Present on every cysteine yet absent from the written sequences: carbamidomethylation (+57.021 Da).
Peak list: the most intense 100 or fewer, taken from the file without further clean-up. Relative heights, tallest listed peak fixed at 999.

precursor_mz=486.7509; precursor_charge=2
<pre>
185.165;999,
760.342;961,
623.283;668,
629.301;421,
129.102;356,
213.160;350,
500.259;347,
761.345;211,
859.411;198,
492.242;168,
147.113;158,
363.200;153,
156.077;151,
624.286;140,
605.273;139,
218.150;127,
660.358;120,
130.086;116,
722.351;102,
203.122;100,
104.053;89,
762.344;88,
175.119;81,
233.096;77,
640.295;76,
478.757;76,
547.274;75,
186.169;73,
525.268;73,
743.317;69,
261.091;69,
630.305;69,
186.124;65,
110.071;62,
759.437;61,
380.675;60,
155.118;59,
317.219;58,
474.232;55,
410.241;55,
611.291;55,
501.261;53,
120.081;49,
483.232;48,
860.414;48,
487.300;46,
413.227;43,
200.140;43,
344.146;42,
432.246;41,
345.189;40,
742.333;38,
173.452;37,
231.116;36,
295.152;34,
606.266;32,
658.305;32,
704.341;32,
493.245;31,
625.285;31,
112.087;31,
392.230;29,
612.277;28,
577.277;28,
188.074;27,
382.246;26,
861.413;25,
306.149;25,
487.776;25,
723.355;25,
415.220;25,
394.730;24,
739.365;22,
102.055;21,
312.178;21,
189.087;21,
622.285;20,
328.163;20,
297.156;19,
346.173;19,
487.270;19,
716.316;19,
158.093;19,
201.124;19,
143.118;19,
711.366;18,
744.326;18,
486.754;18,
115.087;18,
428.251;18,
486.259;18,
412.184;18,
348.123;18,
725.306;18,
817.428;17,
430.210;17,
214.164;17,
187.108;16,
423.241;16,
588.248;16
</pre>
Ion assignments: 102.055 imm(E), 104.053 imm(M), 110.071 imm(H), 112.087 imm(R-NH3), 156.077 y1, 185.165 a2, 186.169 a2 isotope, 189.087 ST internal, 203.122 VM-CO internal, 213.160 b2, 214.164 b2 isotope, 231.116 VM internal, 233.096 ME-CO internal, 261.091 ME internal, 295.152 y2-NH3, 306.149 y5-H2O 2+, 312.178 y2, 345.189 STR internal, 348.123 MES internal, 380.675 y6 2+, 413.227 y3, 430.210 y7 2+, 474.232 ESTR internal, 483.232 y4-NH3, 486.754 parent 2+, 500.259 y4, 501.261 y4 isotope, 611.291 y5-H2O, 612.277 y5-NH3, 629.301 y5, 630.305 y5 isotope, 742.333 y6-H2O, 743.317 y6-NH3, 744.326 y6-NH3 isotope, 760.342 y6, 761.345 y6 isotope, 762.344 y6 2nd isotope, 817.428 b7, 859.411 y7, 860.414 y7 isotope, 861.413 y7 2nd isotope
Proposed peptide: IVMESTRH
Match confidence: confident, 99%
Chemical formula: C40H69N13O13S | Precursor error: +1.4 ppm | Share of listed intensity explained: 57% | Cleavages seen: 7 of 7

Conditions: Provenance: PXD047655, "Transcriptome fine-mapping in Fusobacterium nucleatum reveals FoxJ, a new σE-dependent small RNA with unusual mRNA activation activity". Organism: Fusobacterium nucleatum subsp. nucleatum ATCC 23726. Recorded for this sample: strain: ATCC 23726; material: cells; genome: NZ_CP028109.1. The proteins were cleaved with trypsin. Measured on Orbitrap Fusion (HCD).